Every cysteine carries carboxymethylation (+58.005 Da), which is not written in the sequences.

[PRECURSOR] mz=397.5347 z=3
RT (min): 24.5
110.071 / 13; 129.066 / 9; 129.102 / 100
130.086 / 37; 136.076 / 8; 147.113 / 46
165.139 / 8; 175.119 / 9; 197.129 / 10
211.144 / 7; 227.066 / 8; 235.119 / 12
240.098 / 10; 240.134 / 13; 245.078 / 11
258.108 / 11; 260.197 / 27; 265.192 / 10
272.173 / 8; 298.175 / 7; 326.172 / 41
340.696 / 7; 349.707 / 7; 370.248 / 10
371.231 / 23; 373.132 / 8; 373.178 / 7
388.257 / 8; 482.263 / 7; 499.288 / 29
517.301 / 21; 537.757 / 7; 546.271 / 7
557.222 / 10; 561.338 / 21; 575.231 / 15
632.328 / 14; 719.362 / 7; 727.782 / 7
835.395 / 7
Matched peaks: 147.113 is y1 +K, 260.197 is y2 +I, 388.257 is y3 +Q, 517.301 is y4 +E, 632.328 is y5 +D, 719.362 is y6 +S, 546.271 is y9²⁺ +KED, 129.102 is y1-H2O, 130.086 is y1-NH3, 370.248 is y3-H2O, 371.231 is y3-NH3, 499.288 is y4-H2O, 537.757 is y9-NH3²⁺, 211.144 is b2-NH3
Call: VKEDSDEQIK (99%)
Modified residues: none
Molecular formula: C49H83N13O21
Theoretical neutral mass: 1189.5826 Da
Precursor mass error: -0.3 ppm
Explained intensity: 55%
Bond coverage: 7 of 9
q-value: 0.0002
From protein: Uveal autoantigen with coiled-coil domains and ankyrin repeats (UACA, Q9BZF9)
Precursor neutral mass: 1189.582 Da
Stretches of unproven order: K2-D4

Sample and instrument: This one is from Homo sapiens. The sample: material: immortalized podocytes, streptavidin pulldown; treatment: BioID bait Rac1; genotype: nucleotide-free mutant. Protein cleavage by trypsin. Run on Orbitrap Fusion.